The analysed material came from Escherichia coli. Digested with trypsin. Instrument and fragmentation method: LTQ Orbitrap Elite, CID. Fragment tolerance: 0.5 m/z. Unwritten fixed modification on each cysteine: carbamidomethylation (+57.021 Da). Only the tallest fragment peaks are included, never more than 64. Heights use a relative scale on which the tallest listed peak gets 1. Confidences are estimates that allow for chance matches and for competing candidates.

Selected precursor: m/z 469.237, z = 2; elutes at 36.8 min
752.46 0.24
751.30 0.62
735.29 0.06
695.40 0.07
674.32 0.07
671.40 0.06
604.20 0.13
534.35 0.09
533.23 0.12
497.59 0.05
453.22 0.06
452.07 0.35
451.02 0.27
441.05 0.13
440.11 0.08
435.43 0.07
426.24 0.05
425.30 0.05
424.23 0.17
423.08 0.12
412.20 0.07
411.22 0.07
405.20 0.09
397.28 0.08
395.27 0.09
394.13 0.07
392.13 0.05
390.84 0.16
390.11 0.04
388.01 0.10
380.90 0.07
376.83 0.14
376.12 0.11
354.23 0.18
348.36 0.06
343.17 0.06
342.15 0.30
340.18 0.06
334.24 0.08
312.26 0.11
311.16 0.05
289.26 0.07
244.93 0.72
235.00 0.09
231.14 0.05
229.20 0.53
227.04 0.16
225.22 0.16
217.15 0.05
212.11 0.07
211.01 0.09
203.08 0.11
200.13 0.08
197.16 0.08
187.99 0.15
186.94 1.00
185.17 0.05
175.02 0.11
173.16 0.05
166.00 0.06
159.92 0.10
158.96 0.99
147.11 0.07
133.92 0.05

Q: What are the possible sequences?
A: SVFAEGAEK (99%)

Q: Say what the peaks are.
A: 186.94 [b2], 158.96 [a2], 751.30 [y7], 752.46 [y7 M+1], 604.20 [y6], 533.23 [y5], 376.12 [y7++], 405.20 [b4], 334.24 [b3], 147.11 [y1]

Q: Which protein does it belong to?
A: DNA polymerase III subunit alpha (dnaE, Q8X8X5), residues 725 to 733.